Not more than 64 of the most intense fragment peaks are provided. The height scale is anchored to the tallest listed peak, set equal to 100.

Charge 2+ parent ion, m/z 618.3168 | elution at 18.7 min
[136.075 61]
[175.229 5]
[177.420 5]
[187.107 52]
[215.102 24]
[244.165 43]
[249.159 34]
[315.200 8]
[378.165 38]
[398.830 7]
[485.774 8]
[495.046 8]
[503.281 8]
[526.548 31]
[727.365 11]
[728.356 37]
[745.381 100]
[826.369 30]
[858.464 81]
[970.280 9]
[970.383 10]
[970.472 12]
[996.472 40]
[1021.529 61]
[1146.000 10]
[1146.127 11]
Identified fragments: y2 244.165 | y3 315.200 | y5 503.281 | y7 745.381 | y8 858.464 | y9 1021.529 | b2 215.102 | b3 378.165 | y7-18 727.365 | y7-17 728.356 | a2 187.107 | immonium Y 136.075
Shortlist:
1) DVYLQNSTAPK - high
Mods: none
Error: -0.3 ppm
Share of listed intensity explained: 71%
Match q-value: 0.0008
Measured neutral mass: 1234.619 Da

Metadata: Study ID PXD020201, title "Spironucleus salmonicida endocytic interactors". The biological source of the sample is Spironucleus salmonicida. Sample conditions: extract: native anti-HA co-immunoprecipitation eluate. The peptides come from proteins digested with trypsin. The mass spectrometer used for acquisition was Orbitrap Fusion Lumos.